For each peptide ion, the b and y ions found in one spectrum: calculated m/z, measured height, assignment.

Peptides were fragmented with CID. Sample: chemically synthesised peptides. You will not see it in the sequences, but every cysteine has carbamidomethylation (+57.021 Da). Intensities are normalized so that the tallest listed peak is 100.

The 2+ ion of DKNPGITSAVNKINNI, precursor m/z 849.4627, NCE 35
(244.129 4) <b2> / (246.145 1) <y2> / (358.172 21) <b3> /
(360.188 9) <y3> / (407.209 1) <b8(2+)> / (443.261 1) <y8(2+)> /
(455.225 3) <b4> / (473.272 4) <y4> / (492.261 2) <b10(2+)> /
(512.246 2) <b5> / (537.301 1) <y10(2+)> / (549.283 2) <b11(2+)> /
(601.367 16) <y5> / (613.330 3) <b12(2+)> / (622.354 2) <y12(2+)> /
(625.330 22) <b6> / (669.872 17) <b13(2+)> / (670.880 21) <y13(2+)> /
(715.410 44) <y6> / (726.378 39) <b7> / (726.894 39) <b14(2+)> /
(783.915 54) <b15(2+)> / (791.949 91) <y15(2+)> / (813.410 14) <b8> /
(814.478 30) <y7> / (884.447 10) <b9> / (885.515 18) <y8> /
(972.547 30) <y9> / (983.516 25) <b10> / (1073.595 69) <y10> /
(1097.559 14) <b11> / (1186.679 6) <y11> / (1225.654 12) <b12> /
(1243.700 8) <y12> / (1338.738 22) <b13> / (1340.753 100) <y13> /
(1452.781 2) <b14> / (1454.796 11) <y14>

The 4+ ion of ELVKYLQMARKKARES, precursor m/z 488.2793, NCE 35
(196.100 1) <y3(2+)> / (197.447 12) <y5(3+)> / (235.092 1) <y2> /
(240.145 1) <y6(3+)> / (243.134 6) <b2> / (292.179 2) <y7(3+)> /
(295.666 28) <y5(2+)> / (317.184 3) <b5(2+)> / (342.202 3) <b3> /
(359.538 24) <y9(3+)> / (359.714 24) <y6(2+)> / (373.726 3) <b6(2+)> /
(391.194 5) <y3> / (402.224 28) <y10(3+)> / (411.566 3) <b10(3+)> /
(437.755 9) <b7(2+)> / (437.764 9) <y7(2+)> / (439.919 23) <y11(3+)> /
(454.264 11) <b11(3+)> / (462.231 70) <y4> / (470.297 51) <b4> /
(473.283 28) <y8(2+)> / (494.273 39) <y12(3+)> / (496.962 3) <b12(3+)> /
(503.276 4) <b8(2+)> / (520.641 2) <b13(3+)> / (569.994 45) <y14(3+)> /
(572.675 4) <b14(3+)> / (590.326 12) <y5> / (602.833 100) <y10(2+)> /
(615.689 90) <b15(3+)> / (633.361 6) <b5> / (659.375 11) <y11(2+)> /
(680.892 10) <b11(2+)> / (718.421 2) <y6> / (740.906 17) <y12(2+)> /
(746.445 6) <b6> / (780.458 1) <b13(2+)> / (804.954 1) <y13(2+)> /
(854.488 1) <y14(2+)> / (858.509 1) <b14(2+)> / (874.503 1) <b7> /
(874.522 1) <y7> / (945.559 1) <y8> / (1005.544 1) <b8> /
(1204.658 1) <y10>

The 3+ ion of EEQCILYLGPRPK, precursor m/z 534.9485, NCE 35
(244.166 3) <y2> / (249.163 3) <y4(2+)> / (259.092 1) <b2> /
(277.674 6) <y5(2+)> / (334.216 5) <y6(2+)> / (387.151 2) <b3> /
(400.267 2) <y3> / (415.748 30) <y7(2+)> / (472.290 62) <y8(2+)> /
(497.319 9) <y4> / (528.832 100) <y9(2+)> / (547.182 1) <b4> /
(554.341 3) <y5> / (608.847 65) <y10(2+)> / (660.266 2) <b5> /
(667.425 3) <y6> / (672.876 35) <y11(2+)> / (680.340 4) <b11(2+)> /
(728.866 4) <b12(2+)> / (737.398 3) <y12(2+)> / (773.350 1) <b6> /
(830.488 1) <y7> / (936.413 1) <b7> / (943.572 1) <y8> /
(1049.497 1) <b8> / (1106.519 1) <b9>

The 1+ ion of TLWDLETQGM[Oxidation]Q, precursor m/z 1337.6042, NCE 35
(479.192 13) <y4> / (516.245 9) <b4> / (580.240 62) <y5> /
(629.329 12) <b5> / (709.282 22) <y6> / (758.372 34) <b6> /
(822.366 25) <y7> / (859.420 35) <b7> / (937.393 13) <y8> /
(987.478 100) <b8> / (1044.500 45) <b9> / (1123.472 55) <y9> /
(1191.535 74) <b10> / (1236.557 1) <y10>

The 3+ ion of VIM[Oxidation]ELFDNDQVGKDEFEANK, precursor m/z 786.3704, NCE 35
(231.121 1) <y4(2+)> / (261.156 1) <y2> / (304.656 1) <y5(2+)> /
(332.193 1) <y3> / (360.195 7) <b3> / (461.235 2) <y4> /
(489.238 9) <b4> / (519.249 8) <y9(2+)> / (568.783 2) <y10(2+)> /
(602.322 15) <b5> / (608.304 2) <y5> / (632.812 1) <y11(2+)> /
(690.326 2) <y12(2+)> / (737.346 2) <y6> / (747.347 12) <y13(2+)> /
(749.390 10) <b6> / (804.860 29) <y14(2+)> / (810.882 1) <b14(2+)> /
(852.373 2) <y7> / (864.417 3) <b7> / (878.395 100) <y15(2+)> /
(934.937 28) <y16(2+)> / (948.938 1) <b16(2+)> / (978.460 1) <b8> /
(980.468 1) <y8> / (1037.490 2) <y9> / (1048.978 1) <b18(2+)> /
(1093.487 1) <b9> / (1129.518 1) <y19(2+)> / (1221.546 1) <b10> /
(1264.617 1) <y11> / (1320.614 2) <b11> / (1377.635 1) <b12> /
(1379.644 1) <y12> / (1493.687 1) <y13> / (1505.730 1) <b13> /
(1749.800 1) <b15> / (1755.782 1) <y15>

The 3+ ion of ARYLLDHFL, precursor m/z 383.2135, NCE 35
(132.102 1) <y1> / (196.108 1) <b3(2+)> / (228.146 3) <b2> /
(252.650 13) <b4(2+)> / (266.132 1) <y4(2+)> / (279.170 1) <y2> /
(309.192 63) <b5(2+)> / (322.674 30) <y5(2+)> / (366.706 2) <b6(2+)> /
(379.216 1) <y6(2+)> / (391.209 17) <b3> / (416.229 2) <y3> /
(435.235 2) <b7(2+)> / (460.747 2) <y7(2+)> / (504.293 48) <b4> /
(508.769 23) <b8(2+)> / (531.256 100) <y4> / (538.798 1) <y8(2+)> /
(617.377 1) <b5> / (644.340 47) <y5> / (757.424 1) <y6> /
(869.463 1) <b7>

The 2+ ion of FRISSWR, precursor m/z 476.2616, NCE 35
(175.119 21) <y1> / (268.135 1) <y4(2+)> / (304.177 26) <b2> /
(324.677 1) <y5(2+)> / (361.198 6) <y2> / (389.206 3) <b6(2+)> /
(402.727 6) <y6(2+)> / (417.261 4) <b3> / (448.230 15) <y3> /
(504.293 7) <b4> / (535.262 38) <y4> / (591.325 18) <b5> /
(648.346 100) <y5> / (777.404 50) <b6> / (804.448 1) <y6>